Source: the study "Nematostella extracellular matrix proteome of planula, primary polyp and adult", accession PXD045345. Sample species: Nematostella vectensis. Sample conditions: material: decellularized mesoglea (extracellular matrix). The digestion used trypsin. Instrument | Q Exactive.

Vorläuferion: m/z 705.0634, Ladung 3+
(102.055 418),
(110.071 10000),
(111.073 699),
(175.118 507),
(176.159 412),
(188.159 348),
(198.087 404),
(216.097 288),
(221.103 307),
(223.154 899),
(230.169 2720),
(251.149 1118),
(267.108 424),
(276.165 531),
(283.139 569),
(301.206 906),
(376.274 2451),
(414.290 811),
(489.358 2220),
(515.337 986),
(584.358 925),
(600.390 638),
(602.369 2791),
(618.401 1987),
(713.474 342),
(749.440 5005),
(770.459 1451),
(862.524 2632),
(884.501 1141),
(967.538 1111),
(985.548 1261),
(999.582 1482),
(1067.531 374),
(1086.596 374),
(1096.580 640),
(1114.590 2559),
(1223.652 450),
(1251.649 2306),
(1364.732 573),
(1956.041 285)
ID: (+229.16)-ALTSPANTEHLMELK(+229.16)
P(correct): 99%
Modifications: a TMT 6/10/11-plex tag on the N-terminus and a TMT 6/10/11-plex tag on K15
Formula: C87[13C]8H159N21[15N]2O28S
Error: +1.4 ppm
Intensity explained: 94%
Bond coverage: 13 of 14
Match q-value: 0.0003
Precursor neutral mass: 2112.168 Da
Fragment assignments: H immonium = 110.07; y4 = 749.44; b4 = 602.37; tag ion = 230.17; y5 = 862.52; b9 = 1114.59; y1 = 376.27; b10 = 1251.65; y2 = 489.36; y3 = 618.40; y6 = 999.58; b6 = 770.46; b8 = 985.55; b7 = 884.50; HL internal = 251.15; b8-H2O = 967.54; b3 = 515.34; b4-H2O = 584.36; b1 = 301.21; HL-CO internal = 223.15; b2 = 414.29; H immonium M+1 = 111.07; b9-H2O = 1096.58; y3-H2O = 600.39; b11 = 1364.73; PAN internal = 283.14; a10 = 1223.65; EH internal = 267.11; E immonium = 102.06; NT-H2O internal = 198.09; a9 = 1086.60; NT internal = 216.10